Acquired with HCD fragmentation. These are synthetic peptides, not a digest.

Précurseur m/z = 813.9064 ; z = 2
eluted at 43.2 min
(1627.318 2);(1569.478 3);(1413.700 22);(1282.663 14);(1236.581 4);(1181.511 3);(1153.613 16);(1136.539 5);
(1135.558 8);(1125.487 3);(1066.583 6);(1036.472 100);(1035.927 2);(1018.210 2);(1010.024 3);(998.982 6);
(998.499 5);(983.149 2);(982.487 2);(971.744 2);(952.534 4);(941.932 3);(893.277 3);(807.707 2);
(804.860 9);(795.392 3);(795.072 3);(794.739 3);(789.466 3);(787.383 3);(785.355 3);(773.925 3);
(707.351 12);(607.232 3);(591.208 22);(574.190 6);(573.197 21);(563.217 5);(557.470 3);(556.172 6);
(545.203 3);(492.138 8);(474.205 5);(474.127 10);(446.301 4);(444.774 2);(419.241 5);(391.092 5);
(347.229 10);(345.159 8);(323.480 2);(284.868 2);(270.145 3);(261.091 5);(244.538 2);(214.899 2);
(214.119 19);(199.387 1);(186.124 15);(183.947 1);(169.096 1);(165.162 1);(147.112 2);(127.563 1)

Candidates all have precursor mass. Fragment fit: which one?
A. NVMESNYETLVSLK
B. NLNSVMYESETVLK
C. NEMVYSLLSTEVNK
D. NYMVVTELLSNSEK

Choice A, NVMESNYETLVSLK.

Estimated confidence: 99%
Assigned peaks: 147.11 = y1+; 186.12 = a2+; 214.12 = b2+; 345.16 = b3+; 347.23 = y3+; 446.30 = y4+; 474.21 = b4+; 707.35 = y12++; 789.47 = y7+; 952.53 = y8+; 1066.58 = y9+; 1153.61 = y10+; 1181.51 = b10+; 1282.66 = y11+; 1413.70 = y12+